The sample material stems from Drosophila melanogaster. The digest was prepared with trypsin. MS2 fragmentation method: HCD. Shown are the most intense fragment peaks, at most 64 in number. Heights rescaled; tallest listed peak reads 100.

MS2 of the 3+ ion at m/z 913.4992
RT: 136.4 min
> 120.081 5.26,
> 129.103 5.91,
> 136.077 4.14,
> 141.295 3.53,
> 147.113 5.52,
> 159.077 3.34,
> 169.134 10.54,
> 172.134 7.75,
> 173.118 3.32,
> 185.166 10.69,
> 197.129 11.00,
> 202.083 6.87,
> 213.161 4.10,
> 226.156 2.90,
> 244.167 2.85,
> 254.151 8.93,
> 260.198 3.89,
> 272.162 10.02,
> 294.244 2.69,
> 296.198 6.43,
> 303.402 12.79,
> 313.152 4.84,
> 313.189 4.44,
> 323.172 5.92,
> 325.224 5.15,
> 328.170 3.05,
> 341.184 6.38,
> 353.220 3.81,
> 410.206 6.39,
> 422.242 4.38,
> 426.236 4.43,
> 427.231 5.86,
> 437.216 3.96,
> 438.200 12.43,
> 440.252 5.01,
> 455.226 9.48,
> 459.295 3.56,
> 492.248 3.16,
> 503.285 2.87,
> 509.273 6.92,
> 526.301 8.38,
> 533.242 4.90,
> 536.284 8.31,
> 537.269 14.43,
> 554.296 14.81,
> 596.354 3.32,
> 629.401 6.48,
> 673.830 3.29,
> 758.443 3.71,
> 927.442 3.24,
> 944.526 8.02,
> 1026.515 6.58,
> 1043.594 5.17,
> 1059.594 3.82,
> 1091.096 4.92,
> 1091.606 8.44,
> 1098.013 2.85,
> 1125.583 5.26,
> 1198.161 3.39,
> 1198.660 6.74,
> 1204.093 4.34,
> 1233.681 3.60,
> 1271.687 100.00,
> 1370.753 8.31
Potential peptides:
  TGIATLTM(+15.99)NRPPVN(+0.98)GLNLELLQDLK - tentative, 60%
  TGIATLTM(+15.99)NRPPVNGLNLELLQDLK via the M+1 peak - doubtful, 10%
  TGIATLTM(+15.99)NRPPVNGLN(+0.98)LELLQDLK - doubtful, 10%
Precursor neutral mass: 2737.476 Da
Peak labels (first sequence):
> 120.081 5.26 (unassigned),
> 129.103 5.91 (y1-H2O+),
> 136.077 4.14 (unassigned),
> 141.295 3.53 (unassigned),
> 147.113 5.52 (y1+),
> 159.077 3.34 (b2+),
> 169.134 10.54 (unassigned),
> 172.134 7.75 (unassigned),
> 173.118 3.32 (unassigned),
> 185.166 10.69 (unassigned),
> 197.129 11.00 (unassigned),
> 202.083 6.87 (unassigned),
> 213.161 4.10 (unassigned),
> 226.156 2.90 (unassigned),
> 244.167 2.85 (a3+),
> 254.151 8.93 (b3-H2O+),
> 260.198 3.89 (y2+),
> 272.162 10.02 (b3+),
> 294.244 2.69 (unassigned),
> 296.198 6.43 (unassigned),
> 303.402 12.79 (unassigned),
> 313.152 4.84 (unassigned),
> 313.189 4.44 (unassigned),
> 323.172 5.92 (unassigned),
> 325.224 5.15 (unassigned),
> 328.170 3.05 (unassigned),
> 341.184 6.38 (unassigned),
> 353.220 3.81 (unassigned),
> 410.206 6.39 (unassigned),
> 422.242 4.38 (unassigned),
> 426.236 4.43 (b5-H2O+),
> 427.231 5.86 (unassigned),
> 437.216 3.96 (unassigned),
> 438.200 12.43 (unassigned),
> 440.252 5.01 (unassigned),
> 455.226 9.48 (unassigned),
> 459.295 3.56 (unassigned),
> 492.248 3.16 (unassigned),
> 503.285 2.87 (y4+),
> 509.273 6.92 (unassigned),
> 526.301 8.38 (unassigned),
> 533.242 4.90 (unassigned),
> 536.284 8.31 (unassigned),
> 537.269 14.43 (unassigned),
> 554.296 14.81 (unassigned),
> 596.354 3.32 (unassigned),
> 629.401 6.48 (unassigned),
> 673.830 3.29 (unassigned),
> 758.443 3.71 (unassigned),
> 927.442 3.24 (unassigned),
> 944.526 8.02 (unassigned),
> 1026.515 6.58 (unassigned),
> 1043.594 5.17 (unassigned),
> 1059.594 3.82 (unassigned),
> 1091.096 4.92 (unassigned),
> 1091.606 8.44 (unassigned),
> 1098.013 2.85 (unassigned),
> 1125.583 5.26 (unassigned),
> 1198.161 3.39 (unassigned),
> 1198.660 6.74 (y21++),
> 1204.093 4.34 (unassigned),
> 1233.681 3.60 (unassigned),
> 1271.687 100.00 (unassigned),
> 1370.753 8.31 (y12+)